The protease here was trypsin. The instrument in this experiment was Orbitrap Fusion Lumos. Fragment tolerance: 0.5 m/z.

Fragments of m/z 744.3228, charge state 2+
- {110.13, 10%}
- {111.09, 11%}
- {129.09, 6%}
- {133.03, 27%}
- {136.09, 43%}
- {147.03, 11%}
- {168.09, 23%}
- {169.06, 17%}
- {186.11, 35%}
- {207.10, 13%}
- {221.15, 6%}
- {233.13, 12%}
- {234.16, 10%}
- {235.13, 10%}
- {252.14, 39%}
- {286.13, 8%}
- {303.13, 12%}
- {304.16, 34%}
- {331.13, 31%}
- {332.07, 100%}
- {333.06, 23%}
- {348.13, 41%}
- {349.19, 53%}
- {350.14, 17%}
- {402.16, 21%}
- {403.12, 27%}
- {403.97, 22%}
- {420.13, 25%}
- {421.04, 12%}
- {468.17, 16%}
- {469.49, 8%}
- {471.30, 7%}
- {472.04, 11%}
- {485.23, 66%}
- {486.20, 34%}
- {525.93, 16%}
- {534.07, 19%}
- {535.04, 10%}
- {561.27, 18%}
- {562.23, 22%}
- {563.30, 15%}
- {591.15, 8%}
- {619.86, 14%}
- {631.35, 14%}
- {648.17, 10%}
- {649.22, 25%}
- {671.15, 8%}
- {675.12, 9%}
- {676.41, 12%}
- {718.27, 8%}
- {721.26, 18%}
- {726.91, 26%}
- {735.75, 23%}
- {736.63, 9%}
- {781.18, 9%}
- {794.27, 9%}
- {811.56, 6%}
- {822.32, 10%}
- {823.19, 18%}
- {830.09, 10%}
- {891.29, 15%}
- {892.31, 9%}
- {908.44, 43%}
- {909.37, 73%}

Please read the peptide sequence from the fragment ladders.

Given a precursor m/z of 744.3228 and a charge of 2+, the neutral mass equals 1486.631 Da.

y ladder, starting at 19.018 for water plus a proton, read from the C-terminus:
y1 147.03: +128.01 = K/Q
y2 234.16: +87.13 = S
y3 348.13: +113.97 = N
y4 485.23: +137.10 = H
y5 648.17: +162.94 = Y
y6 811.56: +163.39 = Y
y7 908.44: +96.88 = P
From the last y ion to the whole peptide (MH+): 579.20 = a gap of unknown composition

From the N-terminus, the b series, with one proton (1.007) as its origin:
b2 186.11: +185.10 = perhaps A + N, or G + K/Q (order unknown)
b3 349.19: +163.08 = Y
b4 420.13: +70.94 = A

From b 420.13, y 908.44 and the neutral mass: 160.08 = C(+57.02)

What the steps support is <gap 185.10>YAC[Carbamidomethyl]PYYHNS(K/Q); they leave the rest open.

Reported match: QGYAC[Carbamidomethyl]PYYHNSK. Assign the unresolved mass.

185.10 = QG (calculated 185.080)
Total: 1486.630 Da calculated, 1486.631 Da from the precursor.

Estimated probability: 0.99
Peaks accounted for: immonium H 110.13 | y1-H2O 129.09 | immonium Y 136.09 | y1 147.03 | b2-H2O 168.09 | b2 186.11 | y2 234.16 | b3-H2O 331.13 | b3-NH3 332.07 | y3 348.13 | b3 349.19 | b3 isotope 350.14 | b4-H2O 402.16 | b4-NH3 403.12 | b4 420.13 | y4-NH3 468.17 | y4 485.23 | b5-H2O 562.23 | y5 648.17 | y6 811.56 | b7-H2O 822.32 | y7 908.44